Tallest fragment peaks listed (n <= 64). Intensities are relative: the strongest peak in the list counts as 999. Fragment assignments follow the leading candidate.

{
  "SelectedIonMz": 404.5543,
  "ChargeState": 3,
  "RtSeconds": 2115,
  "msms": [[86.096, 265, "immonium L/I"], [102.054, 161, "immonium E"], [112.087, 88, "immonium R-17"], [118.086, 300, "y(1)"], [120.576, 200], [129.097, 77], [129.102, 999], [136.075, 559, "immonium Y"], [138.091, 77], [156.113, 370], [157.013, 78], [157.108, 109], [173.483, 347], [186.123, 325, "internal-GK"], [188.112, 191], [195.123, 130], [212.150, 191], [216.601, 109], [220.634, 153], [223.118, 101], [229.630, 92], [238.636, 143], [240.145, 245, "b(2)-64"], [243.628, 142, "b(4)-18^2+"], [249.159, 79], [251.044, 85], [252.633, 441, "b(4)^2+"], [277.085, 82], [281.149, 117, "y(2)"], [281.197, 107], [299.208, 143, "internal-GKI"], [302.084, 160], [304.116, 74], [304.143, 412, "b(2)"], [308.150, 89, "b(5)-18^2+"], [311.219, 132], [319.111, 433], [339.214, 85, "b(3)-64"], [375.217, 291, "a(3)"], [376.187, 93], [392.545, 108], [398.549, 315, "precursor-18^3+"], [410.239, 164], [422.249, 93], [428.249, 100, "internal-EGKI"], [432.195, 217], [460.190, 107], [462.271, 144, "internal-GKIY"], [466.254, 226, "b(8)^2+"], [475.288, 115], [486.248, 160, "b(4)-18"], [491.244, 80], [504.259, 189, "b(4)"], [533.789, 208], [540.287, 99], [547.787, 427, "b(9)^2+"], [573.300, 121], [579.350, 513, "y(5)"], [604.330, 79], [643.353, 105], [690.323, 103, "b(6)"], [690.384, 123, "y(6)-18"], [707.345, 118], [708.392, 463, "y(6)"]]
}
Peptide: RM(ox)VTEGKIYV, probability 99%
Mods: oxidation on M2
Formula: C53H90N14O16S
Bond coverage: 6 of 9
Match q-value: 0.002
Protein match: 26S proteasome non-ATPase regulatory subunit 12 (PSMD12, O00232)
Location: 129-138
Measured neutral mass: 1210.641 Da

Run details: Sample source (organism): Homo sapiens. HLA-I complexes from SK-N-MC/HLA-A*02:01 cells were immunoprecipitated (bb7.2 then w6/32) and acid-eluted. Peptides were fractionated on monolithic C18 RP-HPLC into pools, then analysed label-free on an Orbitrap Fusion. Experimental condition: run type: fraction series; strain: SK-N-MC expressing HLA-A*02:01; material: cells; health: Ewing sarcoma; treatment: interferon gamma; dose: 100 IU/mL; time: 24 h; extract: HLA class I peptides (bb7.2 immunoprecipitation); fraction: 8. The experiment did not involve protease digestion of the sample. Spectra were acquired by HCD fragmentation; the instrument was Orbitrap Fusion.